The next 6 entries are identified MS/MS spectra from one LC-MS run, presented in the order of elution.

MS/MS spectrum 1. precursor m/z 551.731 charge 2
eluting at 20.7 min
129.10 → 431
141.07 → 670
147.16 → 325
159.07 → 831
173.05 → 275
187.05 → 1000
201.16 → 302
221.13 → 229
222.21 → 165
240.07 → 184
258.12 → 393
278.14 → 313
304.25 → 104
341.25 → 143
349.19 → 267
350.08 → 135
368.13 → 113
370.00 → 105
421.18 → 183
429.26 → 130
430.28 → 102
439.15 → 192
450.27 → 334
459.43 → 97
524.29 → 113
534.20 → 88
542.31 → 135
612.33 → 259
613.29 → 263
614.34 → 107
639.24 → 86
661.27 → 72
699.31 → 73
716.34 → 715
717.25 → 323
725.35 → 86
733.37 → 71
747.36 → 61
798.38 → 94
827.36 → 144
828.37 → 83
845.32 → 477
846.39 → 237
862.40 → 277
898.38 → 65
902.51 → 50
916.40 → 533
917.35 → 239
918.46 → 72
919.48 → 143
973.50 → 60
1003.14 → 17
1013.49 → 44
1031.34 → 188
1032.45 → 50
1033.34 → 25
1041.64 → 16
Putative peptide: ADAECYTAMK
P(correct): 90%
Organism: Homo sapiens
Explained peaks:
129.10 → 431 y1-H2O
141.07 → 670 none
147.16 → 325 y1
159.07 → 831 a2
173.05 → 275 none
187.05 → 1000 b2
201.16 → 302 none
221.13 → 229 none
222.21 → 165 none
240.07 → 184 b3-H2O
258.12 → 393 b3
278.14 → 313 y2
304.25 → 104 none
341.25 → 143 none
349.19 → 267 y3
350.08 → 135 none
368.13 → 113 none
370.00 → 105 none
421.18 → 183 none
429.26 → 130 none
430.28 → 102 none
439.15 → 192 none
450.27 → 334 y4
459.43 → 97 none
524.29 → 113 none
534.20 → 88 none
542.31 → 135 none
612.33 → 259 none
613.29 → 263 y5
614.34 → 107 y5 iso1
639.24 → 86 none
661.27 → 72 none
699.31 → 73 y6-NH3
716.34 → 715 y6
717.25 → 323 y6 iso1
725.35 → 86 none
733.37 → 71 none
747.36 → 61 none
798.38 → 94 none
827.36 → 144 y7-H2O
828.37 → 83 none
845.32 → 477 y7
846.39 → 237 y7 iso1
862.40 → 277 none
898.38 → 65 y8-H2O
902.51 → 50 none
916.40 → 533 y8
917.35 → 239 y8 iso1
918.46 → 72 none
919.48 → 143 none
973.50 → 60 none
1003.14 → 17 none
1013.49 → 44 y9-H2O
1031.34 → 188 y9
1032.45 → 50 y9 iso1
1033.34 → 25 none
1041.64 → 16 none

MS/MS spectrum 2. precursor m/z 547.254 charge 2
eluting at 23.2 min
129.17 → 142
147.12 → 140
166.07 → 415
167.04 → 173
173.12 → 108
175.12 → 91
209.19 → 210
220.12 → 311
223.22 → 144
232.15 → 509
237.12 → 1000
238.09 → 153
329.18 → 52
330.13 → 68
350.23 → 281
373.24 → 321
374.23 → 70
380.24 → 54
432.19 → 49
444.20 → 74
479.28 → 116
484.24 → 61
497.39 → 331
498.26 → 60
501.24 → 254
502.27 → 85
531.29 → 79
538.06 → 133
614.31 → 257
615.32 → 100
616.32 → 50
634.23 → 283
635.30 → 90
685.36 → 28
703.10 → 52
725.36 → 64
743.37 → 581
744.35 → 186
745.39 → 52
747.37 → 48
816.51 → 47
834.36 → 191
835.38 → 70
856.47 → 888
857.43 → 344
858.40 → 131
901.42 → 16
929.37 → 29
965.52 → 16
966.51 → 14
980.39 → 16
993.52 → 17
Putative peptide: QMSLCGTPEK
P(correct): 90%
Organism: Homo sapiens
Explained peaks:
129.17 → 142 y1-H2O
147.12 → 140 y1
166.07 → 415 none
167.04 → 173 none
173.12 → 108 none
175.12 → 91 none
209.19 → 210 none
220.12 → 311 none
223.22 → 144 none
232.15 → 509 a2
237.12 → 1000 none
238.09 → 153 none
329.18 → 52 b3-H2O
330.13 → 68 b3-NH3
350.23 → 281 none
373.24 → 321 y3
374.23 → 70 none
380.24 → 54 none
432.19 → 49 a4
444.20 → 74 none
479.28 → 116 none
484.24 → 61 none
497.39 → 331 none
498.26 → 60 none
501.24 → 254 none
502.27 → 85 none
531.29 → 79 y5
538.06 → 133 prec-H2O^2+
614.31 → 257 none
615.32 → 100 none
616.32 → 50 none
634.23 → 283 y6
635.30 → 90 y6 iso1
685.36 → 28 none
703.10 → 52 b7-H2O
725.36 → 64 none
743.37 → 581 none
744.35 → 186 none
745.39 → 52 none
747.37 → 48 y7
816.51 → 47 y8-H2O
834.36 → 191 y8
835.38 → 70 y8 iso1
856.47 → 888 none
857.43 → 344 none
858.40 → 131 none
901.42 → 16 none
929.37 → 29 b9-H2O
965.52 → 16 none
966.51 → 14 none
980.39 → 16 none
993.52 → 17 none

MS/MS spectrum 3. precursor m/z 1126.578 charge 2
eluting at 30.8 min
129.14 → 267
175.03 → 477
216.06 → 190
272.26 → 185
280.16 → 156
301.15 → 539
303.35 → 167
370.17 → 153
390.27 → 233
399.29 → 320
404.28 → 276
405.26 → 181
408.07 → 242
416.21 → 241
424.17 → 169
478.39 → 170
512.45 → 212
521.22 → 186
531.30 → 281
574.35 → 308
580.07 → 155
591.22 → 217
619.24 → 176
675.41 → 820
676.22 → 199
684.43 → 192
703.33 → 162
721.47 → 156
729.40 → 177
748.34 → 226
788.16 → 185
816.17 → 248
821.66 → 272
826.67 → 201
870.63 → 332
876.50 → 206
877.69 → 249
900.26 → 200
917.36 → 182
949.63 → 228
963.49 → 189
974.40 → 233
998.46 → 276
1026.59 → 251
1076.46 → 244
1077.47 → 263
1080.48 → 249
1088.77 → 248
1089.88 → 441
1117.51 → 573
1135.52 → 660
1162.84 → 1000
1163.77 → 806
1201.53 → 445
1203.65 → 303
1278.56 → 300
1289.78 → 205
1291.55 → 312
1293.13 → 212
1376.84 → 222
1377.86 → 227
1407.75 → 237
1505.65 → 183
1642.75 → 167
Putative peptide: VAAGAQIHQSLLCDNAEVKER
P(correct): 90%
Organism: Homo sapiens
Explained peaks:
129.14 → 267 none
175.03 → 477 y1
216.06 → 190 none
272.26 → 185 none
280.16 → 156 none
301.15 → 539 none
303.35 → 167 none
370.17 → 153 b5
390.27 → 233 none
399.29 → 320 none
404.28 → 276 none
405.26 → 181 none
408.07 → 242 none
416.21 → 241 none
424.17 → 169 none
478.39 → 170 none
512.45 → 212 none
521.22 → 186 none
531.30 → 281 y4
574.35 → 308 none
580.07 → 155 none
591.22 → 217 none
619.24 → 176 none
675.41 → 820 none
676.22 → 199 none
684.43 → 192 none
703.33 → 162 none
721.47 → 156 none
729.40 → 177 none
748.34 → 226 b8
788.16 → 185 none
816.17 → 248 none
821.66 → 272 y14^2+
826.67 → 201 none
870.63 → 332 none
876.50 → 206 b9
877.69 → 249 none
900.26 → 200 none
917.36 → 182 none
949.63 → 228 none
963.49 → 189 b10
974.40 → 233 none
998.46 → 276 none
1026.59 → 251 none
1076.46 → 244 b11
1077.47 → 263 none
1080.48 → 249 none
1088.77 → 248 none
1089.88 → 441 none
1117.51 → 573 prec-H2O^2+
1135.52 → 660 none
1162.84 → 1000 none
1163.77 → 806 none
1201.53 → 445 none
1203.65 → 303 none
1278.56 → 300 none
1289.78 → 205 y11
1291.55 → 312 none
1293.13 → 212 none
1376.84 → 222 y12
1377.86 → 227 y12 iso1
1407.75 → 237 b14
1505.65 → 183 none
1642.75 → 167 none

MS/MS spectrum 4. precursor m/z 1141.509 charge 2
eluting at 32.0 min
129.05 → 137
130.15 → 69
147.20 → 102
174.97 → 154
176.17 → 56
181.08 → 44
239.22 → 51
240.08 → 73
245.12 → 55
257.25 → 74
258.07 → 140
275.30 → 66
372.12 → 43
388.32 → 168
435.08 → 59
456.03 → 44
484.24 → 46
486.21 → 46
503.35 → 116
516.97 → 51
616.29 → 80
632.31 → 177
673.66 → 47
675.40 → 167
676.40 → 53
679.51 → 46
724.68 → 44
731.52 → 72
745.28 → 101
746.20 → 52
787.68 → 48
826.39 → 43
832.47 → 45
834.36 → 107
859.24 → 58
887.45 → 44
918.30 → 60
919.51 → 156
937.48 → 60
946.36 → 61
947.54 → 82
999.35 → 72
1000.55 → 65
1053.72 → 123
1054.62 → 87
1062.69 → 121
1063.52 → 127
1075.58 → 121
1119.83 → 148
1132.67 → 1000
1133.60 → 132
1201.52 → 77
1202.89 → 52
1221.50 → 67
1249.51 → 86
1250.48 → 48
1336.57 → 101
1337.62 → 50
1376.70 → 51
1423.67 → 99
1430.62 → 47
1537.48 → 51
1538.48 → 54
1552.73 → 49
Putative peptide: KENEDENSSSTNLCVEDLQK
P(correct): 90%
Organism: Homo sapiens
Explained peaks:
129.05 → 137 y1-H2O
130.15 → 69 none
147.20 → 102 y1
174.97 → 154 none
176.17 → 56 none
181.08 → 44 none
239.22 → 51 none
240.08 → 73 b2-H2O
245.12 → 55 none
257.25 → 74 y2-H2O
258.07 → 140 b2
275.30 → 66 y2
372.12 → 43 b3
388.32 → 168 y3
435.08 → 59 none
456.03 → 44 none
484.24 → 46 b4-NH3
486.21 → 46 y4-NH3
503.35 → 116 y4
516.97 → 51 none
616.29 → 80 b5
632.31 → 177 y5
673.66 → 47 none
675.40 → 167 none
676.40 → 53 none
679.51 → 46 none
724.68 → 44 none
731.52 → 72 y6
745.28 → 101 b6
746.20 → 52 b6 iso1
787.68 → 48 none
826.39 → 43 none
832.47 → 45 none
834.36 → 107 y7
859.24 → 58 b7
887.45 → 44 none
918.30 → 60 a8
919.51 → 156 none
937.48 → 60 none
946.36 → 61 b8
947.54 → 82 y8
999.35 → 72 none
1000.55 → 65 none
1053.72 → 123 none
1054.62 → 87 none
1062.69 → 121 none
1063.52 → 127 none
1075.58 → 121 none
1119.83 → 148 none
1132.67 → 1000 prec-H2O^2+
1133.60 → 132 none
1201.52 → 77 none
1202.89 → 52 none
1221.50 → 67 b11
1249.51 → 86 y11
1250.48 → 48 y11 iso1
1336.57 → 101 y12
1337.62 → 50 y12 iso1
1376.70 → 51 none
1423.67 → 99 y13
1430.62 → 47 b13-H2O
1537.48 → 51 none
1538.48 → 54 none
1552.73 → 49 none

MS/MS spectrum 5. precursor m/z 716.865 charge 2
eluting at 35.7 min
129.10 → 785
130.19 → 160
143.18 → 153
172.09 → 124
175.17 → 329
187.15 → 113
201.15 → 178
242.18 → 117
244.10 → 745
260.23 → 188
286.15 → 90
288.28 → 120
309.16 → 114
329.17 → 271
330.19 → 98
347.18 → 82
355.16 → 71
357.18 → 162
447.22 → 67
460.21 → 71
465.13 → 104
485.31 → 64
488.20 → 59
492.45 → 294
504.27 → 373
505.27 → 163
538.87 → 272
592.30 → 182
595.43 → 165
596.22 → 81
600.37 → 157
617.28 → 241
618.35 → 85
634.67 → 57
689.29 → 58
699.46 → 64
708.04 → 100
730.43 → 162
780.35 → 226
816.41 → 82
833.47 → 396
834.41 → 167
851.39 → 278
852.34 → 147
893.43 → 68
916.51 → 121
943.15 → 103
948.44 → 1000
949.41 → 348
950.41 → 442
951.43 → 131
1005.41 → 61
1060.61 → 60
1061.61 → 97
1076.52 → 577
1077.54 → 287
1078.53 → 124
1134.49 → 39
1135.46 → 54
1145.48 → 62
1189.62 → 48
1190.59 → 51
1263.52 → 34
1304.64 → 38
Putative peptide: GADIKDCLIGSGQR
P(correct): 90%
Organism: Homo sapiens
Explained peaks:
129.10 → 785 b2
130.19 → 160 none
143.18 → 153 none
172.09 → 124 none
175.17 → 329 y1
187.15 → 113 none
201.15 → 178 none
242.18 → 117 none
244.10 → 745 b3
260.23 → 188 none
286.15 → 90 y2-NH3
288.28 → 120 none
309.16 → 114 none
329.17 → 271 a4
330.19 → 98 none
347.18 → 82 none
355.16 → 71 none
357.18 → 162 b4
447.22 → 67 y4
460.21 → 71 none
465.13 → 104 none
485.31 → 64 b5
488.20 → 59 none
492.45 → 294 none
504.27 → 373 y5
505.27 → 163 y5 iso1
538.87 → 272 y10^2+
592.30 → 182 none
595.43 → 165 y11^2+
596.22 → 81 none
600.37 → 157 b6
617.28 → 241 y6
618.35 → 85 y6 iso1
634.67 → 57 none
689.29 → 58 none
699.46 → 64 none
708.04 → 100 prec-H2O^2+
730.43 → 162 y7
780.35 → 226 none
816.41 → 82 b8
833.47 → 396 y8
834.41 → 167 y8 iso1
851.39 → 278 none
852.34 → 147 none
893.43 → 68 none
916.51 → 121 none
943.15 → 103 none
948.44 → 1000 y9
949.41 → 348 y9 iso1
950.41 → 442 none
951.43 → 131 none
1005.41 → 61 none
1060.61 → 60 none
1061.61 → 97 none
1076.52 → 577 y10
1077.54 → 287 y10 iso1
1078.53 → 124 none
1134.49 → 39 none
1135.46 → 54 none
1145.48 → 62 none
1189.62 → 48 y11
1190.59 → 51 none
1263.52 → 34 none
1304.64 → 38 y12

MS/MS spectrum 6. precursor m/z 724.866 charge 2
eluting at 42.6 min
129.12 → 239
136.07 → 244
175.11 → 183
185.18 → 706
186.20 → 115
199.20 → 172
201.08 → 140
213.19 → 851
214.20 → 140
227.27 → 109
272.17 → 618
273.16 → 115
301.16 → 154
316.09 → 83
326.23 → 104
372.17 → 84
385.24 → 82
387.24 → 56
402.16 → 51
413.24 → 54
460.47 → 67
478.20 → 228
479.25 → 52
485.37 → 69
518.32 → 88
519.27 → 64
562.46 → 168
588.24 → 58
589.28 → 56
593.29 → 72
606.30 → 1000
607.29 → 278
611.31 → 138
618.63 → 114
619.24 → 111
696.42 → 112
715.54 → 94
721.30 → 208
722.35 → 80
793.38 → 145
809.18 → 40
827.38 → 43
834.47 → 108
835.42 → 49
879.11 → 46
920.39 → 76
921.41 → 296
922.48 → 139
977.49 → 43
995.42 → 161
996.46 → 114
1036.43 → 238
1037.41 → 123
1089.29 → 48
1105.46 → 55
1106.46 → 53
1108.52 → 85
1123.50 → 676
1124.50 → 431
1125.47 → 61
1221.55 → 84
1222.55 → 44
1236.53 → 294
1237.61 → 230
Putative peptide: VLISDSLDPCCRK
P(correct): 90%
Organism: Homo sapiens
Explained peaks:
129.12 → 239 y1-H2O
136.07 → 244 none
175.11 → 183 none
185.18 → 706 a2
186.20 → 115 none
199.20 → 172 none
201.08 → 140 none
213.19 → 851 b2
214.20 → 140 none
227.27 → 109 none
272.17 → 618 none
273.16 → 115 none
301.16 → 154 none
316.09 → 83 none
326.23 → 104 b3
372.17 → 84 none
385.24 → 82 a4
387.24 → 56 none
402.16 → 51 none
413.24 → 54 b4
460.47 → 67 none
478.20 → 228 none
479.25 → 52 none
485.37 → 69 none
518.32 → 88 none
519.27 → 64 none
562.46 → 168 y10^2+
588.24 → 58 y5-H2O
589.28 → 56 none
593.29 → 72 none
606.30 → 1000 y5
607.29 → 278 y5 iso1
611.31 → 138 none
618.63 → 114 none
619.24 → 111 y11^2+
696.42 → 112 none
715.54 → 94 none
721.30 → 208 y6
722.35 → 80 y6 iso1
793.38 → 145 none
809.18 → 40 none
827.38 → 43 none
834.47 → 108 y7
835.42 → 49 y7 iso1
879.11 → 46 none
920.39 → 76 none
921.41 → 296 y8
922.48 → 139 none
977.49 → 43 none
995.42 → 161 none
996.46 → 114 none
1036.43 → 238 y9
1037.41 → 123 y9 iso1
1089.29 → 48 none
1105.46 → 55 y10-H2O
1106.46 → 53 none
1108.52 → 85 none
1123.50 → 676 y10
1124.50 → 431 y10 iso1
1125.47 → 61 none
1221.55 → 84 none
1222.55 → 44 none
1236.53 → 294 y11
1237.61 → 230 y11 iso1

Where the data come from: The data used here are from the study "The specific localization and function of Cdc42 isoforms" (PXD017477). Sample source (organism): Homo sapiens. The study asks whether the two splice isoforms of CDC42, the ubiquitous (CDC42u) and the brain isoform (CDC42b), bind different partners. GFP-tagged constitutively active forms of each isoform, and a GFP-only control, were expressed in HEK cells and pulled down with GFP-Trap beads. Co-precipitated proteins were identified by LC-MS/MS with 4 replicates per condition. Sample conditions: strain: HEK; material: cell lysate; extract: GFP-Trap immunoprecipitation, on-bead trypsin/LysC digest; time: 2 days after transfection. Protein cleavage by trypsin. The instrument in this experiment was Orbitrap Fusion; ions were fragmented by HCD. Fragment m/z values are accurate only to about 0.5.